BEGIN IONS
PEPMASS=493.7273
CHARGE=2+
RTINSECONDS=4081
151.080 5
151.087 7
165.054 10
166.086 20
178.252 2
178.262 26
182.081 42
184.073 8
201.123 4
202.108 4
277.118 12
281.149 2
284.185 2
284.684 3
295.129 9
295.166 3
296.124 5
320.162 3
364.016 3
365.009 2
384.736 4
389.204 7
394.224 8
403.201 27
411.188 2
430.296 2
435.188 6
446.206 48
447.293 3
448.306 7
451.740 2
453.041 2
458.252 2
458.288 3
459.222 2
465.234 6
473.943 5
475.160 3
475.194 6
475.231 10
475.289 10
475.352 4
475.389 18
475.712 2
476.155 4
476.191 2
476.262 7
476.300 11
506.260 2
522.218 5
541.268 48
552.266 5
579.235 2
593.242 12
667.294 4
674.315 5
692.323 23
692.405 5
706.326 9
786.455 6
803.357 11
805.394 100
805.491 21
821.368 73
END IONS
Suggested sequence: FATDSGLEF (very high)
Modified residues: none
Formula: C45H63N9O16
Share of listed intensity explained: 26%
Bond coverage: 6 of 8
From protein: Zinc finger protein 592 (ZNF592, Q92610)
Fragment ions: 166.086 (y1) | 277.118 (y2-H2O) | 295.129 (y2) | 320.162 (b3) | 435.188 (b4) | 465.234 (y4) | 522.218 (b5) | 552.266 (y5) | 579.235 (b6) | 667.294 (y6) | 674.315 (b7-H2O) | 692.323 (b7) | 803.357 (b8-H2O) | 821.368 (b8)

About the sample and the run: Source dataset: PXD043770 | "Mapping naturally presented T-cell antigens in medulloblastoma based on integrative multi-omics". In terms of species, the sample is from Homo sapiens. The peptides were analyzed without enzymatic digestion. Note that the data were acquired on Orbitrap Fusion Lumos with CID fragmentation.